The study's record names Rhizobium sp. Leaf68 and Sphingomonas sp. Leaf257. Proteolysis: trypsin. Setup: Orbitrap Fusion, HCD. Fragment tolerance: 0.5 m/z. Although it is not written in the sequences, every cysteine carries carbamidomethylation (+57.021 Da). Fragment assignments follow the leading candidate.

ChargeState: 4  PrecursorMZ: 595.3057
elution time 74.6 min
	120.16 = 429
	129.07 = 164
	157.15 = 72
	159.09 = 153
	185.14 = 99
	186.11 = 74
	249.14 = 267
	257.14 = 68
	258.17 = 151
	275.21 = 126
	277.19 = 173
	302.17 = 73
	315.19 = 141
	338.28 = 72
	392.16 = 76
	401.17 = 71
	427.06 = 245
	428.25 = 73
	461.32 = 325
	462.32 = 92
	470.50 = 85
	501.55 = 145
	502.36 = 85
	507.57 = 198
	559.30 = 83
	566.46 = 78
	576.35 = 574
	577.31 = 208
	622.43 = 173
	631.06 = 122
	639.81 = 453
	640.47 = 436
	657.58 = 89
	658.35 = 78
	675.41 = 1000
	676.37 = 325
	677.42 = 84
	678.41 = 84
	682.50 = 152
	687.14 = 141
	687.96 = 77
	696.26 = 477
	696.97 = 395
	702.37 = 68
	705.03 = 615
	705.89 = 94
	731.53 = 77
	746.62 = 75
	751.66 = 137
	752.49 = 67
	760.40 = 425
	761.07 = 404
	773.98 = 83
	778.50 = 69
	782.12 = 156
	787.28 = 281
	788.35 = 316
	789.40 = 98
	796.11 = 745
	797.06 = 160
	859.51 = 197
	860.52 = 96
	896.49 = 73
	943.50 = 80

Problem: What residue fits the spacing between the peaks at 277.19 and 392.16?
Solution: The peaks are 114.97 apart, matching aspartate (D) with residue mass 115.03.

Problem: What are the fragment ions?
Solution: 275.21 = y2 | 461.32 = y3 | 576.35 = y4 | 675.41 = y5 | 338.28 = y5^2+ | 788.35 = y6 | 859.51 = y7 | 277.19 = b2 | 392.16 = b3 | 678.41 = b6 | 639.81 = b11^2+ | 427.06 = b11^3+ | 696.26 = b12^2+ | 760.40 = b13^2+ | 507.57 = b13^3+ | 796.11 = b14^2+ | 257.14 = y2-H2O | 258.17 = y2-NH3 | 631.06 = b11-H2O^2+ | 249.14 = a2 | 559.30 = b5-H2O or y4-NH3 | 120.16 = imm. F | 159.09 = imm. W | 462.32 = y3 isotope | 676.37 = y5 isotope | 789.40 = y6 isotope

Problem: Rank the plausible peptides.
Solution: FEDGKTVTREDIQAIVDWQK (very high)

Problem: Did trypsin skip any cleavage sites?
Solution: Yes: after K5 and R9 (2 in all).

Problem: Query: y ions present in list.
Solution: y2, y3, y4, y5, y6 and y7.

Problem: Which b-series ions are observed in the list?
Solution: b2, b3, b6, b11, b12, b13 and b14.